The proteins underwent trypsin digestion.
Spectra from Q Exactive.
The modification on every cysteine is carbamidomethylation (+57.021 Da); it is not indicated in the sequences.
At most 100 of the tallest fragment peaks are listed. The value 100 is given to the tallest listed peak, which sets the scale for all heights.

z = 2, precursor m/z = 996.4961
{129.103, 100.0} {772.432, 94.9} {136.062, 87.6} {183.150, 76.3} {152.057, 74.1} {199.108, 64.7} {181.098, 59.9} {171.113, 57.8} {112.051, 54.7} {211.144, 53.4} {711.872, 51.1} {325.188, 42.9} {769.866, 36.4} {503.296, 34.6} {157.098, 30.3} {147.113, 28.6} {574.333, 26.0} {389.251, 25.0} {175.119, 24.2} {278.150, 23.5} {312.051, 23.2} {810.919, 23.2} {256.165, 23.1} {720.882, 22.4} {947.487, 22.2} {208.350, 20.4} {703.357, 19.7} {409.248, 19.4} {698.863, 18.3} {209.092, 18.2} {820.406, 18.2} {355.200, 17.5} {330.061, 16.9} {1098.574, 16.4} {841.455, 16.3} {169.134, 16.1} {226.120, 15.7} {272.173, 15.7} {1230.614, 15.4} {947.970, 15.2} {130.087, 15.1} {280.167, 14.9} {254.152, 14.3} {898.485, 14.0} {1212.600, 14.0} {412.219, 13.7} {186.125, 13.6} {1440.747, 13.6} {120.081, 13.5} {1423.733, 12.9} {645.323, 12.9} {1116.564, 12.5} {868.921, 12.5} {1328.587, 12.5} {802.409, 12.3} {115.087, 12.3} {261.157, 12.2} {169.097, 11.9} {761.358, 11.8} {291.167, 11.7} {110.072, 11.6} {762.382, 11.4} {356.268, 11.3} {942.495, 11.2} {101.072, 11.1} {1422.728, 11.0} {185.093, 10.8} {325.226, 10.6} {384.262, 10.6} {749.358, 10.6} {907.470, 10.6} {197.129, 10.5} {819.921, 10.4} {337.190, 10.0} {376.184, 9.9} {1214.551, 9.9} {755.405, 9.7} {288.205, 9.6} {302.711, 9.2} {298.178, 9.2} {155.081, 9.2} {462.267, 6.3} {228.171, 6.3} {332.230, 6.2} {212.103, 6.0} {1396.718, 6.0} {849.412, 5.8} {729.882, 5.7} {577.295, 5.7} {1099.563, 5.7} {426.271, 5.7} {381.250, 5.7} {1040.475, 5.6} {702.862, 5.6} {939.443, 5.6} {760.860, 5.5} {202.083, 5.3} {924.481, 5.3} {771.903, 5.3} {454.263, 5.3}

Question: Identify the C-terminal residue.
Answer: The residue is lysine (K).

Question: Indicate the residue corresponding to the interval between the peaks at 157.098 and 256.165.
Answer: The gap comes to 99.067. The residue that fits is valine (V), residue mass 99.068.

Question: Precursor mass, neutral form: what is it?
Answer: With 1.00728 as the proton mass, (m/z − 1.00728) × 2 = 1990.978 Da.

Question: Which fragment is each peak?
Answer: a2 129.103, y8 772.432, internal PIN 325.188, y15++ 769.866, y5 503.296, b2 157.098, y1 147.113, y6 574.333, y4 389.251, b3 256.165, y15-H3PO4++ 720.882, internal PTPI 409.248, internal GVPT 355.200, y9-H3PO4 841.455, y13-H3PO4 1230.614, y1-NH3 130.087, internal VPT-H2O 280.167, internal GVP 254.152, internal PINS 412.219, y15-H3PO4 1440.747, y12-H3PO4 1116.564, y17++ 868.921, y13 1328.587, y15-NH3++ 761.358, y10-H3PO4 942.495, y17-H3PO4++ 819.921, y12 1214.551, y8-NH3 755.405, internal VPT 298.178, a3 228.171, y3 332.230, a5 426.271, y10 1040.475, y9 939.443, y15-H2O++ 760.860, b5 454.263

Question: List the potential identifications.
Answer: VGVPTPINSSTS[Phospho]PTANGGKK
Reliability: 0.98

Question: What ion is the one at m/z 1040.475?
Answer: m/z 1040.475 = y10; the last 10 residues (TSPTANGGKK), charge 1+.